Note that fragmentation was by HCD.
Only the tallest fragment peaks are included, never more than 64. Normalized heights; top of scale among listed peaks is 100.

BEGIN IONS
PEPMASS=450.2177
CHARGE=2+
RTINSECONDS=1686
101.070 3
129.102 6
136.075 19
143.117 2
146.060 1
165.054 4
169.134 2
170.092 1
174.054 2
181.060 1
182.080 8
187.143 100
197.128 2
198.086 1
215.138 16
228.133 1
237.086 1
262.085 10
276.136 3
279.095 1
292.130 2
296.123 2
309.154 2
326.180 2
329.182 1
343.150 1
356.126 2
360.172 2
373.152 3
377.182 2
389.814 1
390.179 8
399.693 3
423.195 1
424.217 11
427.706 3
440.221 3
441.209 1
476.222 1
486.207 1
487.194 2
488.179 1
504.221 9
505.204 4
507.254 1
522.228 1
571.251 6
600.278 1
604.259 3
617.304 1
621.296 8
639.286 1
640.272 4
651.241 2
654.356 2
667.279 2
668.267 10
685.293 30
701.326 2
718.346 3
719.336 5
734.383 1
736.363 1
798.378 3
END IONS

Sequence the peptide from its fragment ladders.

For precursor m/z 450.2177 and charge 2+: neutral mass 898.421 Da.

Beginning at water plus a proton (19.018), read the y ions from the C-terminus:
y1 182.080: +163.062 = Y
y2 296.123: +114.043 = N
y3 424.217: +128.094 = K
y4 571.251: +147.034 = M(+15.99)
y5 685.293: +114.042 = N
y6 798.378: +113.085 = L/I
From: last y ion; to: whole peptide (MH+); difference: 101.05 = T

b ions, from the N-terminus, starting at a proton (1.007):
b2 215.138: +214.131 = a gap that may be L/I + T (this step gives no order)
b3 329.182: +114.044 = N
b? 718.346: +389.164 = an unread stretch
Gap between the last b ion and the whole peptide (MH+, less water): 163.07 = Y

The peptide comes out as TLNM(ox)KNY, calculated mass 898.422 Da. The steps do not tell L from I, so the letters chosen there are not shown by the ladders.

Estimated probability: 0.99
Assigned peaks: [(136.075, "imm. Y"), (182.080, "y(1)"), (187.143, "a(2)"), (197.128, "b(2)-H2O"), (215.138, "b(2)"), (228.133, "int LN"), (262.085, "int NM(ox)"), (276.136, "int M(ox)K"), (279.095, "y(2)-NH3"), (296.123, "y(2)"), (329.182, "b(3)"), (343.150, "y(5)++"), (390.179, "int NM(ox)K"), (399.693, "y(6)++"), (424.217, "y(3)"), (441.209, "p-H2O++"), (504.221, "int NM(ox)KN"), (507.254, "y(4)-CH4SO"), (571.251, "y(4)"), (621.296, "y(5)-CH4SO"), (654.356, "b(6)-CH4SO"), (668.267, "y(5)-NH3"), (685.293, "y(5)"), (701.326, "b(6)-NH3"), (718.346, "b(6)"), (734.383, "y(6)-CH4SO"), (798.378, "y(6)")]